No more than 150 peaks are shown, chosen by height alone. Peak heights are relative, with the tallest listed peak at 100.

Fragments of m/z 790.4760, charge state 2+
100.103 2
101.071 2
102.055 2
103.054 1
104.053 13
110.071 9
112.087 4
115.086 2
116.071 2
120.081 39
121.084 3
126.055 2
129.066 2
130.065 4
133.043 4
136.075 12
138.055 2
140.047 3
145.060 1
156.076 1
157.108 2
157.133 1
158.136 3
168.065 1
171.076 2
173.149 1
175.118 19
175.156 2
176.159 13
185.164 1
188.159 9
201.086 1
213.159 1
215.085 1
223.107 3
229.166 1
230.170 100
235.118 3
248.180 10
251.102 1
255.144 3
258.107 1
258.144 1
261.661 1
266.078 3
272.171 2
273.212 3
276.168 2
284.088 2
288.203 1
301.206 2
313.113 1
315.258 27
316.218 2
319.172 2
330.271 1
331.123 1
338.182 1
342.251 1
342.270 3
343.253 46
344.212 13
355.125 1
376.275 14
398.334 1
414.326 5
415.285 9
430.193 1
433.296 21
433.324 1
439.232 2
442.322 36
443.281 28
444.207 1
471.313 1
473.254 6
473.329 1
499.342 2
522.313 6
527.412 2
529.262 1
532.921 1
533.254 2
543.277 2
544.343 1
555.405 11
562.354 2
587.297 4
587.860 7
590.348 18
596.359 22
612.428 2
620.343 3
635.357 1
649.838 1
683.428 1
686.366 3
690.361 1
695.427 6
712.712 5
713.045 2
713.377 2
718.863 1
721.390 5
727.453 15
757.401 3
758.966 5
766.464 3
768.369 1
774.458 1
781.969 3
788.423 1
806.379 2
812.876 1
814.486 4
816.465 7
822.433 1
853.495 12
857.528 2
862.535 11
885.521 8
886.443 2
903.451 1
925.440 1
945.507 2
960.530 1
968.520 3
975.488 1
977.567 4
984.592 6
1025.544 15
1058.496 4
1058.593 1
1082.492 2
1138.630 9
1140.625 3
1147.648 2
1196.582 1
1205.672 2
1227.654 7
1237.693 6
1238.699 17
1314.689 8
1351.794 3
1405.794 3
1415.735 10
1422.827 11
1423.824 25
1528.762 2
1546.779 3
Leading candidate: [TMT6plex]-IVIGDSAVYGK[TMT6plex]
Confidence in the match: firm, 99%
Other candidates: nothing close
Elemental formula: C67[13C]8H124N14[15N]2O20
Backbone bonds with an ion: 10 of 10
Taxon: Nematostella vectensis
Neutral mass: 1578.937 Da
Stretches of unproven order: none
Marked peaks:
- imm Y, 136.08
- whole tag, 230.17
- internal-SAV, 258.14
- a1, 315.26
- internal-GDSA, 331.12
- b1, 343.25
- y1, 376.28
- a2, 414.33
- y2-H2O, 415.29
- y2, 433.30
- b2, 442.32
- a3, 527.41
- b3, 555.41
- y3, 596.36
- b4, 612.43
- y4, 695.43
- b5, 727.45
- y5, 766.46
- b6, 814.49
- y6, 853.50
- a7, 857.53
- b7, 885.52
- y7, 968.52
- b8, 984.59
- y8, 1025.54
- y9, 1138.63
- b9, 1147.65
- y10, 1237.69

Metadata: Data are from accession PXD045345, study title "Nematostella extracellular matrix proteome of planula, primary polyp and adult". The sample derives from Nematostella vectensis. Experimental condition: material: decellularized mesoglea (extracellular matrix). The proteins had been digested by trypsin. The mass spectrometer used for acquisition was Q Exactive.